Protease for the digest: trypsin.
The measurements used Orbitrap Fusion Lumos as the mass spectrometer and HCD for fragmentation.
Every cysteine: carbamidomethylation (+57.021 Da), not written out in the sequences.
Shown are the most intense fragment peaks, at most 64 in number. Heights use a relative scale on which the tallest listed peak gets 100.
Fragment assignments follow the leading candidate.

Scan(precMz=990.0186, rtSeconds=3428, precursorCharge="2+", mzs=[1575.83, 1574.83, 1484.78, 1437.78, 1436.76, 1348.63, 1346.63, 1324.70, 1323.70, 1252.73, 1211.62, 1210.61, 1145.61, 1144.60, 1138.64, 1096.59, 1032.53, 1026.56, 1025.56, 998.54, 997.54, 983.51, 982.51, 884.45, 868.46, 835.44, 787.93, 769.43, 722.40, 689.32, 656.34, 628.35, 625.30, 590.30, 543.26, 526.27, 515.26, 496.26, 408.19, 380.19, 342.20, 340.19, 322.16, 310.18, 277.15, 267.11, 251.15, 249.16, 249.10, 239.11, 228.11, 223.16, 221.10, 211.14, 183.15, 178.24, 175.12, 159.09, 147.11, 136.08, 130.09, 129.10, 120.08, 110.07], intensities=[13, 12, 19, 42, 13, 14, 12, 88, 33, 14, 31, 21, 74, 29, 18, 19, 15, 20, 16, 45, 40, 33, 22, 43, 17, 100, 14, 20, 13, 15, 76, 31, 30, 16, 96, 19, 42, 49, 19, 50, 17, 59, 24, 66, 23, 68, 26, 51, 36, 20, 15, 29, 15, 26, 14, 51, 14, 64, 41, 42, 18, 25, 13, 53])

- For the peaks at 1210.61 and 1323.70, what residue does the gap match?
  The match is leucine or isoleucine (L/I): gap 113.09, residue mass 113.08.

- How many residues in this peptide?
  Residue count: 15.

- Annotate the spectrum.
  - 147.11: y1 +K
- 310.18: y2 +Y
- 496.26: y3 +W
- 625.30: y4 +E
- 835.44: y6 +PL
- 982.51: y7 +F
- 1210.61: y9 +DL
- 1323.70: y10 +L
- 277.15: b2 +YI
- 543.26: b4 +EH
- 656.34: b5 +I
- 769.43: b6 +L
- 884.45: b7 +D
- 997.54: b8 +L
- 1144.60: b9 +F
- 129.10: y1-H2O
- 130.09: y1-NH3
- 249.16: a2
- 515.26: a4
- 628.35: a5
- 183.15: int. PL-CO
- 211.14: int. PL
- 223.16: int. HI-CO
- 239.11: int. EH-CO
- 249.10: int. EH-H2O
- 251.15: int. HI
- 267.11: int. EH
- 340.19: int. PLE
- 342.20: int. ILD
- 380.19: int. IEH
- 526.27: int. PLEW
- 110.07: Imm-H
- 120.08: Imm-F
- 136.08: Imm-Y
- 159.09: Imm-W
- 998.54: b8 iso1
- 1211.62: y9 iso1

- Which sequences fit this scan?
  YIEHILDLFPLEWYK - 99%